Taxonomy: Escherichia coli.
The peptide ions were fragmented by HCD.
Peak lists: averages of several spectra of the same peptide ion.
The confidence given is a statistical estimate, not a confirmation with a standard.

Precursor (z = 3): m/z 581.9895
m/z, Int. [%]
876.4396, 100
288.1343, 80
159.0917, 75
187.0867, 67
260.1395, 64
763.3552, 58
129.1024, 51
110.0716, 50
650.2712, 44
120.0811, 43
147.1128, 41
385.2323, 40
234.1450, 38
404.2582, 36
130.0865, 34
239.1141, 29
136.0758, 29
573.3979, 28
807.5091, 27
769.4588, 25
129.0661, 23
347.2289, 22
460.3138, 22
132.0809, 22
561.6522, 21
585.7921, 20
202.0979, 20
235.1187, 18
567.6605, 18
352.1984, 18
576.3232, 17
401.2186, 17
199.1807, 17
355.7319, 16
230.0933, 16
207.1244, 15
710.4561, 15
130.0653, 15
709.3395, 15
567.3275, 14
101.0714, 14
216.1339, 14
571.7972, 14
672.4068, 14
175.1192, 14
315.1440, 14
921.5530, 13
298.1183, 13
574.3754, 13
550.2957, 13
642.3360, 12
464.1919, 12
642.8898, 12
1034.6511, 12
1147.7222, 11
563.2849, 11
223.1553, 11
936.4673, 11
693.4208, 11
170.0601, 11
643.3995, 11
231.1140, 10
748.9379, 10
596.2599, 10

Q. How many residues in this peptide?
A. Residue count: 14.

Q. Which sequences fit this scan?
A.
* W[Carboxy]QTHLINPHIILSK	99%

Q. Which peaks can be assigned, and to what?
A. y1 = 147.1128, y2 = 234.1450, y3 = 347.2289, y4 = 460.3138, y5 = 573.3979, y6 = 710.4561, y6²⁺ = 355.7319, y7 = 807.5091, y7²⁺ = 404.2582, y8 = 921.5530, y10 = 1147.7222, y11²⁺ = 642.8898, y12²⁺ = 693.4208, y1-H2O = 129.1024, y1-NH3 = 130.0865, y2-H2O = 216.1339, y13-NH3²⁺ = 748.9379, int. THL = 352.1984, int. PHIIL = 574.3754, imm. Q = 101.0714, imm. H = 110.0716, imm. W = 159.0917, y11²⁺ M+1 = 643.3995

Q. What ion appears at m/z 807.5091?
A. The ion y7 accounts for m/z 807.5091: the last 7 residues (PHIILSK), charge 1+.

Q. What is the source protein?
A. Ribosome-associated inhibitor A (raiA, P0AD49), residues 30 to 43.

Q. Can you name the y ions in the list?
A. y1, y2, y3, y4, y5, y6, y7, y8, y10, y11 and y12.